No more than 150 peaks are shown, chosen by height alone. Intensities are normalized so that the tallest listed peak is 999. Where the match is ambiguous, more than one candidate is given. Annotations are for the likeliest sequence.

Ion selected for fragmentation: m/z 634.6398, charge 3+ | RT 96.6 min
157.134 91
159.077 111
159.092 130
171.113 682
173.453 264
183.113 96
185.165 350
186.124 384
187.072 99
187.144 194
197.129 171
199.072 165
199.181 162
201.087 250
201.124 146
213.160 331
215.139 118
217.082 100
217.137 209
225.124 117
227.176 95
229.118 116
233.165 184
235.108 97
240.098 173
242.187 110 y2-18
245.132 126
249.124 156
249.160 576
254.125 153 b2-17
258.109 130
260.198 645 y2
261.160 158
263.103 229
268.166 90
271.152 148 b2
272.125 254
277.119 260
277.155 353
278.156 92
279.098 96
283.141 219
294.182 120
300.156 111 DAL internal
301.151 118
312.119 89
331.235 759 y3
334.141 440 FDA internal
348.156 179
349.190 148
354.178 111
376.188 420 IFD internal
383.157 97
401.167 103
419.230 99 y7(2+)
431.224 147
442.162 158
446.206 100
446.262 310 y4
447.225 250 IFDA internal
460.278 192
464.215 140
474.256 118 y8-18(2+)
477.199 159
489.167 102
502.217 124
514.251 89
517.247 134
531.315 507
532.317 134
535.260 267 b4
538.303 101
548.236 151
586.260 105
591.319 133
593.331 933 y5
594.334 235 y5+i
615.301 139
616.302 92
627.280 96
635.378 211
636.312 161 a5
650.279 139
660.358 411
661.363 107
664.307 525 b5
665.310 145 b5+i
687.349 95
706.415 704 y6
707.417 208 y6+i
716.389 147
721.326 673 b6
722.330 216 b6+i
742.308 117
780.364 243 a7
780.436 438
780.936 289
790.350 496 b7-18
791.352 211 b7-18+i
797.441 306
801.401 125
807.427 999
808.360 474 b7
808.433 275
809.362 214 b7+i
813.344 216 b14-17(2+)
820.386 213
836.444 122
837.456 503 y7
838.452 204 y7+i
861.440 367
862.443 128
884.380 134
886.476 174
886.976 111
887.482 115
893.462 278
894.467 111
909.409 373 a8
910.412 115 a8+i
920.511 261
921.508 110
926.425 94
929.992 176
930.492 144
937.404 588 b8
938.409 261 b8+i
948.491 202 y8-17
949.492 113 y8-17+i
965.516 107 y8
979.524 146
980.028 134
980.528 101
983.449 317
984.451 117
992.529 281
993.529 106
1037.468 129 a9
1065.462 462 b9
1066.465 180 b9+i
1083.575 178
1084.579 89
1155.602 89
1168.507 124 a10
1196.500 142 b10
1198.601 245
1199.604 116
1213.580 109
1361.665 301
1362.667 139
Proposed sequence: NRYTEGSEQMIFDALK
Reliability: near certain
Modifications: none
Calculated monoisotopic mass: 1900.8989 Da
Error: -0.7 ppm
Intensity explained: 39%
Protein match: Glutamate--tRNA ligase (gltX, Q8RDZ8)
Protein positions: 53-68
Taxon: Fusobacterium nucleatum
Measured neutral mass: 1900.898 Da

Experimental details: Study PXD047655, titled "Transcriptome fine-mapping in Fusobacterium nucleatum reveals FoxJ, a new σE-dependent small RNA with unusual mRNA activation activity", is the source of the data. Taxonomy: Fusobacterium nucleatum subsp. nucleatum ATCC 23726. Recorded for this sample: strain: ATCC 23726; material: cells; genome: NZ_CP028109.1. The protease used was trypsin. Acquisition details: instrument Orbitrap Fusion, fragmentation HCD.